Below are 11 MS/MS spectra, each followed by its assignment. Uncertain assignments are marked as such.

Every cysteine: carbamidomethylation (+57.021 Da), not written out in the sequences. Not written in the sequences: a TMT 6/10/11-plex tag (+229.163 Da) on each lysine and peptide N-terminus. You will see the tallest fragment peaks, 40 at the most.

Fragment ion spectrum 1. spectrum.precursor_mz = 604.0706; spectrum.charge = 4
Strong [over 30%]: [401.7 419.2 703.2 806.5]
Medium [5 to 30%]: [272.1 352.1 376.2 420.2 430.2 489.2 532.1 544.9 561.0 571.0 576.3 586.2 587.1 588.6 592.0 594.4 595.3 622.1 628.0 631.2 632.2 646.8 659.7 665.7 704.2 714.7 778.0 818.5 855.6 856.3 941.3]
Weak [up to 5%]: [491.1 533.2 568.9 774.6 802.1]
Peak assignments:
- y2, 272.1
- y3, 419.2
- y4, 532.1
- y5, 631.2
- y13(2+), 778.0
- y14(2+), 806.5
- y15(2+), 856.3
- b3, 561.0
- b4, 632.2
- b5, 703.2
- b5(2+), 352.1
- b6, 802.1
- b6(2+), 401.7
- b7(2+), 430.2
- b14(2+), 818.5
- b16(2+), 941.3
- y3 isotope, 420.2
- b5 isotope, 704.2
Possible peptides:
  DTDAAVGDNIGYITFVLFPR (0.90)

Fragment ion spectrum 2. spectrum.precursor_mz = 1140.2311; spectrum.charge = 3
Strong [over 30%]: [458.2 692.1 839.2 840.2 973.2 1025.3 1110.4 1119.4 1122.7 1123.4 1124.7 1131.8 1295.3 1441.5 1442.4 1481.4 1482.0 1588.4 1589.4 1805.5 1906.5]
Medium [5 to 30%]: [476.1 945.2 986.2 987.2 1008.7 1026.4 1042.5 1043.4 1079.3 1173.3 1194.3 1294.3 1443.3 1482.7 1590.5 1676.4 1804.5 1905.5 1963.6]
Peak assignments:
- y4, 458.2
- y9, 1025.3
- y23(2+), 1294.3
- b7, 945.2
- b12, 1442.4
- b25(2+), 1481.4
- y18-H2O(2+) or y18-NH3(2+), 1008.7
- b18(2+) or b8, 1042.5
- y9 isotope, 1026.4
- b12 isotope, 1443.3
Possible peptides:
  VGDTNDNPPVFGQSVVEVYFPENNIPGER (0.60)

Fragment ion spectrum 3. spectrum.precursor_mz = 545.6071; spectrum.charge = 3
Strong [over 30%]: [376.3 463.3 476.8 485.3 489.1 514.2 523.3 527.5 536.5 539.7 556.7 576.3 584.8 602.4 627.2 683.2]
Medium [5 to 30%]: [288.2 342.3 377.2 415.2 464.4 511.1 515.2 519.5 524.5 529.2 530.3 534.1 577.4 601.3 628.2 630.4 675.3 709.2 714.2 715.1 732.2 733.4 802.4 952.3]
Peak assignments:
- y1, 376.3
- y2, 523.3
- y3, 683.2
- y3(2+), 342.3
- b4, 709.2
- b6, 952.3
- b6(2+), 476.8
- b7(2+), 556.7
- b8(2+), 630.4
- precursor-H2O(3+), 539.7
- y1 isotope, 377.2
Possible peptides:
  ATFCNECFK (0.99)

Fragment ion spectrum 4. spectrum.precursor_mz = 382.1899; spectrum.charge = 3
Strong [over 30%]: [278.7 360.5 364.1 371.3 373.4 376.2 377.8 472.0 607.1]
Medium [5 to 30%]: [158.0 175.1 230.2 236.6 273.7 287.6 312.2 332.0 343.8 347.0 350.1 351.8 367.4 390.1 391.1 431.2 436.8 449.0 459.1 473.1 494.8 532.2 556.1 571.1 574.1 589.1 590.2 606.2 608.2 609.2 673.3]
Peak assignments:
- y1, 175.1
- y2, 312.2
- y3, 472.0
- y3(2+), 236.6
- y4, 571.1
- y6(2+), 377.8
- b1, 390.1
- b3, 574.1
- b4, 673.3
- b3-H2O, 556.1
- a2, 459.1
- precursor-H2O(3+), 376.2
- y3 isotope, 473.1
Possible peptides:
  CPSVCHR (0.99)

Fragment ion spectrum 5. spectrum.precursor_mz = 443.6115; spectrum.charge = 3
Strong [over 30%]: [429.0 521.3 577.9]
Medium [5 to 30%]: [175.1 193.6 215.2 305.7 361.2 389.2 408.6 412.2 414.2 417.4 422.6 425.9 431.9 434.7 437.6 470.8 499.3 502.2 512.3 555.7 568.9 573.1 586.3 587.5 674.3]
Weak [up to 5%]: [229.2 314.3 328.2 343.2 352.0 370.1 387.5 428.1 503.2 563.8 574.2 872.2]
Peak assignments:
- y1, 175.1
- y3, 389.2
- y4, 502.2
- y6, 674.3
- b1(2+), 193.6
- b2(2+), 229.2
- b4(2+), 328.2
- b6(2+), 414.2
- b7(2+), 470.8
- b8(2+), 521.3
- b9(2+), 577.9
- b8-H2O(2+), 512.3
- b9-H2O(2+), 568.9
- precursor-H2O(3+), 437.6
- y4 isotope, 503.2
Possible peptides:
  RAPTTALTLR (0.99)

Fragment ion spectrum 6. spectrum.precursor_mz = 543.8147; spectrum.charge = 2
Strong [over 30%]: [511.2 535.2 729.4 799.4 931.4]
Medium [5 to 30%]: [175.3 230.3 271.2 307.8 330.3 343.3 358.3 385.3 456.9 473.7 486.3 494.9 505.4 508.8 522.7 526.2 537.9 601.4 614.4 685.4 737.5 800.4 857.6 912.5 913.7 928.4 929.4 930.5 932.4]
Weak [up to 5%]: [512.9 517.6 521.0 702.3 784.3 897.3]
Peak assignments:
- y1, 175.3
- y5, 601.4
- y6, 729.4
- b1, 358.3
- b2, 486.3
- b3, 614.4
- b4, 685.4
- b5, 799.4
- b6, 912.5
- y2-NH3, 271.2
- y3-NH3, 385.3
- a1, 330.3
- precursor-H2O(2+), 535.2
- b5 isotope, 800.4
Possible peptides:
  QQQANLR (0.99)

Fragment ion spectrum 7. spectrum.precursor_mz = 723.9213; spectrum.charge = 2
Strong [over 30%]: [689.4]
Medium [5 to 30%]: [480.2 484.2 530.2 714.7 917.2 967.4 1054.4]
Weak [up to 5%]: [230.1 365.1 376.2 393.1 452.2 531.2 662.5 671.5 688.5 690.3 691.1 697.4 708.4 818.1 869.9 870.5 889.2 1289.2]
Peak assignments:
- y1, 376.2
- y3, 530.2
- y8, 967.4
- y8(2+), 484.2
- b1, 393.1
- b2, 480.2
- b7, 917.2
- a1, 365.1
- precursor-H2O(2+), 714.7
- y3 isotope, 531.2
Possible peptides:
  YSPPSGVPGK (0.99)

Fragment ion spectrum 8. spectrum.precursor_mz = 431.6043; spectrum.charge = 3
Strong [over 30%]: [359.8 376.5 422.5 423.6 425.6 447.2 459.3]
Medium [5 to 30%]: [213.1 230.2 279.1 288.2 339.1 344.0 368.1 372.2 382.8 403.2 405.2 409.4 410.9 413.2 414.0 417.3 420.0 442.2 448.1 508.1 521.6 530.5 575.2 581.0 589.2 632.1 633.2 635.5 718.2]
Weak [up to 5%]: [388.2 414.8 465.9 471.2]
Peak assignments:
- y2, 447.2
- y3, 575.2
- y3(2+), 288.2
- b2, 442.2
- b3, 589.2
- b4, 718.2
- b4(2+), 359.8
- b5(2+), 423.6
- b6(2+), 459.3
- precursor-H2O(3+), 425.6
- y2 isotope, 448.1
Possible peptides:
  LVFEQAK (0.98)

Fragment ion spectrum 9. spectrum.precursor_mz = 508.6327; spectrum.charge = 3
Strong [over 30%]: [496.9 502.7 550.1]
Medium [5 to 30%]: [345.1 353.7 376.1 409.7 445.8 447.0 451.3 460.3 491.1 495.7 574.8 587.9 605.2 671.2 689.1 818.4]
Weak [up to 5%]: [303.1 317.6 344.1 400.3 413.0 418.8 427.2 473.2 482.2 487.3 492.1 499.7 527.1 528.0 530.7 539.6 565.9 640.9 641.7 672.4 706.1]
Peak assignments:
- y1, 376.1
- y2, 491.1
- y3, 605.2
- y3(2+), 303.1
- y4(2+), 353.7
- y5(2+), 427.2
- b3, 487.3
- b5, 671.2
- b6, 818.4
- b6(2+), 409.7
- b7(2+), 460.3
- b9(2+), 574.8
- y2-H2O, 473.2
- precursor-H2O(3+), 502.7
- y2 isotope, 492.1
- b5 isotope, 672.4
Possible peptides:
  ISGALFTNDK (0.99)

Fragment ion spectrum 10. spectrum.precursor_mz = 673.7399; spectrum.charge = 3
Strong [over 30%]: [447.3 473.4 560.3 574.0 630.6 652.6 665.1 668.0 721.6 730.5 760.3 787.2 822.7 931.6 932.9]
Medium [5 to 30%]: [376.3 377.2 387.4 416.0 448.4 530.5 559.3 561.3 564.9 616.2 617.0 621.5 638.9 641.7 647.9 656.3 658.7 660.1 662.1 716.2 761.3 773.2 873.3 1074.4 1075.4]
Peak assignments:
- y1, 376.3
- y2, 447.3
- y3, 560.3
- y5, 760.3
- y6, 873.3
- y8, 1074.4
- y10(2+), 660.1
- b3(2+), 416.0
- b4(2+), 473.4
- b5(2+), 530.5
- b6(2+), 574.0
- b7(2+), 630.6
- b9(2+), 730.5
- b10(2+), 787.2
- b11(2+), 822.7
- y4-NH3, 656.3
- b6-H2O(2+), 564.9
- b7-H2O(2+), 621.5
- a1, 559.3
- precursor-H2O(3+), 668.0
- y1 isotope, 377.2
- y2 isotope, 448.4
- y3 isotope, 561.3
- y5 isotope, 761.3
- y8 isotope, 1075.4
Possible peptides:
  KNEDNSLSILAK (0.99)

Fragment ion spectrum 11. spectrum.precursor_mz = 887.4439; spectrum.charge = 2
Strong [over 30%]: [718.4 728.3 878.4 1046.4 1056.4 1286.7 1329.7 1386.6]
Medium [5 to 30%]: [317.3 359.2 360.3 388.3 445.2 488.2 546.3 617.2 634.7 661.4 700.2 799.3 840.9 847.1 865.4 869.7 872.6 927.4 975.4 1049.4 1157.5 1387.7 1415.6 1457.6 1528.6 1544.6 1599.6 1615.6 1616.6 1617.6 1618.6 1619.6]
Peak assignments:
- y3, 359.2
- y4, 488.2
- y5, 617.2
- y6, 718.4
- y7, 847.1
- y8, 975.4
- y9, 1046.4
- y12, 1329.7
- y13, 1386.6
- y14, 1457.6
- b1, 317.3
- b2, 388.3
- b3, 445.2
- b6, 728.3
- b7, 799.3
- b8, 927.4
- b9, 1056.4
- b10, 1157.5
- b11, 1286.7
- b12, 1415.6
- b13, 1528.6
- b14, 1599.6
- a6 or y6-H2O, 700.2
- precursor-H2O(2+), 878.4
- y13 isotope, 1387.7
Possible peptides:
  SAGPGEAQETEELAR (0.99)

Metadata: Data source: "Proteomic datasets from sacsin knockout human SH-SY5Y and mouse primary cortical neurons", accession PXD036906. The sample was prepared from Mus musculus. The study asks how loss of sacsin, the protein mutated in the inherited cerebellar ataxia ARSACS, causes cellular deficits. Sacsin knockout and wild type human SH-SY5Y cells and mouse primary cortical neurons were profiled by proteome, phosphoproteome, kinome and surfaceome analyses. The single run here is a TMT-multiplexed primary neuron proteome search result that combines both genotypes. The protease here was trypsin. Fragment ions were generated by CID. Fragment masses are of low resolution, good to about 0.5 m/z.